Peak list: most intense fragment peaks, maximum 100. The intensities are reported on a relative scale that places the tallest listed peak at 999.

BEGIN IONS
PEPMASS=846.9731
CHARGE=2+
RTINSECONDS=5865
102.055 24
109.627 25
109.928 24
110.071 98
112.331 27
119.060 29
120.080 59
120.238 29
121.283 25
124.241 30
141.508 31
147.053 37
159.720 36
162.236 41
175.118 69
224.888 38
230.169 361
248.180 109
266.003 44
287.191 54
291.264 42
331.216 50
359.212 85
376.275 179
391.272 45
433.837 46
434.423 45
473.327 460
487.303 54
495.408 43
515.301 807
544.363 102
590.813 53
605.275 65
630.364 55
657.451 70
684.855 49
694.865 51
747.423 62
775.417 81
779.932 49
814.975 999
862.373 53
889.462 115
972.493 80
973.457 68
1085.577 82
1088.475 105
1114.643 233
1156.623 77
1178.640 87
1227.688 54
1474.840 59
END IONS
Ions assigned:
376.28  y1
473.33  y2
544.36  y3
657.45  y4
1178.64  y8
287.19  b1
515.30  b3
775.42  b5
889.46  b6
1114.64  y8-CH4SO
972.49  b7-CH4SO
1085.58  b8-CH4SO
1156.62  b9-CH4SO
487.30  a3
747.42  a5
814.98  precursor-CH4SO 2+
230.17  whole tag
Sequence: [TMT6plex]-GLDPYNM[Oxidation]LAPK[TMT6plex]
Est. probability: 99%
Other contenders: n/a
Modifications: a TMT 6/10/11-plex tag on the N-terminus, oxidation on M7 and a TMT 6/10/11-plex tag on K11
Formula: C71[13C]8H127N15[15N]2O21S
Error: -0.3 ppm
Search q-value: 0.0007
Source protein: Cytochrome c oxidase subunit 5B, mitochondrial (COX5B, A0ABI7XUB4)
Residues: 58-68
Order not shown by the fragments: L2-D3, P4-Y5

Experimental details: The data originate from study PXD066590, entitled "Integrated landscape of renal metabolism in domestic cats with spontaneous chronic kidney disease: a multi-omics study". The origin of the sample is Felis catus. Sample conditions: material: kidney cortex. enzyme=trypsin. Source instrument: Orbitrap Fusion Lumos.